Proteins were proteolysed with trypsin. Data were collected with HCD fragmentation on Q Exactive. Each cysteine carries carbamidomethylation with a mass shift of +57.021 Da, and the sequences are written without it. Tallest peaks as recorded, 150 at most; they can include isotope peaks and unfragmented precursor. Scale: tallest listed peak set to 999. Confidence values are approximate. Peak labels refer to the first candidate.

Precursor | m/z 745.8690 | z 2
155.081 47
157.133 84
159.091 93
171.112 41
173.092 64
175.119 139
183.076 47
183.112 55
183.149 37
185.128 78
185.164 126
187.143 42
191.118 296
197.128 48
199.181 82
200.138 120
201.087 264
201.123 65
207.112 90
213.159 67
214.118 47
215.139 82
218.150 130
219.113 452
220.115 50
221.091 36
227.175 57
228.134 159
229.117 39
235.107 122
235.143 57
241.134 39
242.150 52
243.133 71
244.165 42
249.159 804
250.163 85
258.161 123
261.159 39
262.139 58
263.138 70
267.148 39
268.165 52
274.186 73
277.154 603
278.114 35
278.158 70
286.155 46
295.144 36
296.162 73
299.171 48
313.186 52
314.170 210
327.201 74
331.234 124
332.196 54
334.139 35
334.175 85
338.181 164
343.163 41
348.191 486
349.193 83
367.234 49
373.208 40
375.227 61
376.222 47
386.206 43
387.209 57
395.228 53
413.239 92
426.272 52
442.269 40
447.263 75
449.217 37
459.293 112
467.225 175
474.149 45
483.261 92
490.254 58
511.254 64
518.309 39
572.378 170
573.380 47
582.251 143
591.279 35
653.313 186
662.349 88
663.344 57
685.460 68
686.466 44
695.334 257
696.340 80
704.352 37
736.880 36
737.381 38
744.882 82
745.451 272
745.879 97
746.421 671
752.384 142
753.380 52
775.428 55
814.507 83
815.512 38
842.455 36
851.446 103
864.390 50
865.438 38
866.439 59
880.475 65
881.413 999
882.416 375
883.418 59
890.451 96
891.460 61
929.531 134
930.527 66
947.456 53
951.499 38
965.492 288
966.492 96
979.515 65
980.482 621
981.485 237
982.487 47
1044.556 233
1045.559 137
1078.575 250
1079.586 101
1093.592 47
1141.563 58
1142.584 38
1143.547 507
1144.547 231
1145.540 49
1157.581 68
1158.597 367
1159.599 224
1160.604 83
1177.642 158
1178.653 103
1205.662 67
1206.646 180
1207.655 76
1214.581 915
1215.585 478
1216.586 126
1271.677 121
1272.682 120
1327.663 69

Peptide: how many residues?
Residues: 11.

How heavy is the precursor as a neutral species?
1489.723 Da = 2 × (m/z − 1.00728).

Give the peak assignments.
y1 +R = 175.119, y2 +Y = 338.181, y3 +E = 467.225, y4 +D = 582.251, y5 +L = 695.334, y6 +W = 881.413, y7 +V = 980.482, y8 +Y = 1143.547, y9 +A = 1214.581, y10 +L = 1327.663, b2 +YL = 277.154, b3 +A = 348.191, b4 +Y = 511.254, y3-H2O = 449.217, y6-NH3 = 864.390, a2 = 249.159, a4 = 483.261, int. LA-CO = 157.133, int. LA = 185.128, int. LD-CO = 201.123, int. AY-CO = 207.112, int. LD = 229.117, int. AY = 235.107, int. YV-CO = 235.143, int. VW-CO = 258.161, int. YV = 263.138, int. VW = 286.155, int. AYV = 334.175, immonium W = 159.091, a2 13C = 250.163, b2 13C = 278.158, b3 13C = 349.193, y5 13C = 696.340, y6 13C = 882.416, y6 13C2 = 883.418, y7 13C = 981.485, y7 13C2 = 982.487, y8 13C = 1144.547, y8 13C2 = 1145.540, y9 13C = 1215.585, y9 13C2 = 1216.586

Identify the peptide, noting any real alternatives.
1. YLAYVWLDEYR: 99%
Probably co-isolated: FALNDDEILQLAK (2+, m/z 745.40): y2 = 218.150, b2 = 219.113, y3 = 331.234, b3 = 332.196, y4 = 459.293, y5 = 572.378, y6 = 685.460, y7 = 814.507, y8 = 929.531, y9 = 1044.556, y10 = 1158.597, y11 = 1271.677